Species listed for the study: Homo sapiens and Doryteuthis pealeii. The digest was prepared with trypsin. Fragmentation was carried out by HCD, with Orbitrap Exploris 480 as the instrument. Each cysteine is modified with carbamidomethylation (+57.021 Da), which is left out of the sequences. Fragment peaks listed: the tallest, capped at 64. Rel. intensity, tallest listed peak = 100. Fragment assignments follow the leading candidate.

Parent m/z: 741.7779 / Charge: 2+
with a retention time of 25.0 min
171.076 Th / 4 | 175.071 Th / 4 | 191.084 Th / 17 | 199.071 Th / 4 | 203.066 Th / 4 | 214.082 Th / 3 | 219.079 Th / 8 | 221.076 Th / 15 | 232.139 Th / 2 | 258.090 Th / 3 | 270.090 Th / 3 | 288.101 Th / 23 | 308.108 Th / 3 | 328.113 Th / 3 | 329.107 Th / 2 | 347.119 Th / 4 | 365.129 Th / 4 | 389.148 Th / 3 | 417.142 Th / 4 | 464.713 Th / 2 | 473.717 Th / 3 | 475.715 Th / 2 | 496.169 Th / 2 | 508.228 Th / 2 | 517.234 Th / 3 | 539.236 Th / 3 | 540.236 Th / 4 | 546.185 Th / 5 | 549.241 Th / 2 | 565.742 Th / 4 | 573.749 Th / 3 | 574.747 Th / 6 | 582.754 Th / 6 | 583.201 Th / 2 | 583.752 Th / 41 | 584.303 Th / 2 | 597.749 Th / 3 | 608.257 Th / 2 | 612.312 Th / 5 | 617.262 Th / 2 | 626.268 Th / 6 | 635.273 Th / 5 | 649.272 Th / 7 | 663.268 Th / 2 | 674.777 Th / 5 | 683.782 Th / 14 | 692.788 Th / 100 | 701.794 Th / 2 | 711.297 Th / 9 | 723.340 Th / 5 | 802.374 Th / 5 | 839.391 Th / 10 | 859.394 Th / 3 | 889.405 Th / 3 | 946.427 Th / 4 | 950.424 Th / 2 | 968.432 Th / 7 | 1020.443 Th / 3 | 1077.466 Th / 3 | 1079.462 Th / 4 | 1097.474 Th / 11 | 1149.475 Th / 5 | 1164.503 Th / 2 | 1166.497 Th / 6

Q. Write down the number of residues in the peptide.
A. The peptide has 13 residues.

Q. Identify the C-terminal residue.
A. D = aspartate.

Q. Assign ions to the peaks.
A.
m/z 221.08: y2 +SD
m/z 308.11: y3 +S
m/z 365.13: y4 +G
m/z 496.17: y5 +M
m/z 583.20: y6 +S
m/z 711.30: y7 +K
m/z 839.39: y8 +K
m/z 968.43: y9 +E
m/z 1097.47: y10 +E
m/z 549.24: y10^2+
m/z 219.08: b2 +SM
m/z 203.07: y2-H2O
m/z 347.12: y4-H2O
m/z 950.42: y9-H2O
m/z 475.72: y9-H2O^2+
m/z 1079.46: y10-H2O
m/z 540.24: y10-H2O^2+
m/z 1166.50: y11-H3PO4
m/z 583.75: y11-H3PO4^2+
m/z 649.27: y12-H3PO4^2+
m/z 288.10: b3-H3PO4
m/z 417.14: b4-H3PO4
m/z 546.19: b5-H3PO4
m/z 802.37: b7-H3PO4
m/z 889.41: b8-H3PO4
m/z 1020.44: b9-H3PO4
m/z 1077.47: b10-H3PO4
m/z 539.24: b10-H3PO4^2+
m/z 1164.50: b11-H3PO4
m/z 582.75: b11-H3PO4^2+
m/z 626.27: b12-H3PO4^2+
m/z 191.08: a2
m/z 692.79: p-H3PO4^2+
m/z 175.07: int. SS

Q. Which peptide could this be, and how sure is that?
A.
#1 SMS[Phospho]EEKKSMGSSD (high)

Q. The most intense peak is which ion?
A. The annotation at m/z 692.788 is p-H3PO4^2+, which stands for the whole peptide after loss of phosphoric acid.

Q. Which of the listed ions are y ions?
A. y2, y3, y4, y5, y6, y7, y8, y9 and y10.

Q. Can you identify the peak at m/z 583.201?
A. What appears at m/z 583.201 is y6, namely the last 6 residues (SMGSSD), charge 1+.

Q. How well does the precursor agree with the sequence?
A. The m/z calculates to 741.7780, so the error is -0.2 ppm.